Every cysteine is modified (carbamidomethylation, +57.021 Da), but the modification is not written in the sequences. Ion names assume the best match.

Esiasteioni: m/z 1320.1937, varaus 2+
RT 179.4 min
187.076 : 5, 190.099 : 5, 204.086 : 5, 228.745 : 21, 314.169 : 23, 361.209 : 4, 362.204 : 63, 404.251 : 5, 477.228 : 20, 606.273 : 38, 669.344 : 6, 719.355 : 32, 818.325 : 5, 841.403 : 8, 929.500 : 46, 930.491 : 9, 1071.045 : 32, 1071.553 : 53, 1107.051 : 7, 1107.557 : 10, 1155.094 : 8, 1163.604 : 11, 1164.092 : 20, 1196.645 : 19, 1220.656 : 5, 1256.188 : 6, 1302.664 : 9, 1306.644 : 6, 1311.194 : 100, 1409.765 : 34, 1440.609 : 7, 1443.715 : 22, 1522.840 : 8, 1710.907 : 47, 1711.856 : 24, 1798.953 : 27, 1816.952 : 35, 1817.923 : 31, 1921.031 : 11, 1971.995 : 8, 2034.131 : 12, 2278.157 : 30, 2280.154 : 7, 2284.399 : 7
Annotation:
y(3)	362.20
y(4)	477.23
y(5)	606.27
y(6)	719.36
y(8)	929.50
y(11)	1196.65
y(13)	1409.77
y(14)	1522.84
y(16)	1798.95
y(20) 2+	1107.05
y(21) 2+	1163.60
b(3)	314.17
b(6)	669.34
b(8)	841.40
b(13)	1443.72
b(16)	1710.91
b(18)	1921.03
b(19)	2034.13
b(21)	2278.16
y(21)-NH3 2+	1155.09
parent-H2O 2+	1311.19
y(20) 2+ isotope	1107.56
Candidates, best first:
1. EALLNQGDEFLGRGPLPIIEDSQK, 0.99
PTMs: none
Calculated mass: 2638.3602 Da
Intensity explained: 65%
Bond coverage: 12 of 23
Taxon: Mus musculus
Observed mass: 2638.373 Da
Order not fixed by the main ion series: E1-L3, N5-Q6, G7-D8, E9-F10, G12-R13, G14-L16, P17-I18, S22-K24

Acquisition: Sample organism: Mus musculus. Sample details: material: primary hepatocytes; genotype: liver-specific Cluh knockout. Protein cleavage by trypsin. Peptides were fragmented with HCD and the spectra were recorded on Q Exactive.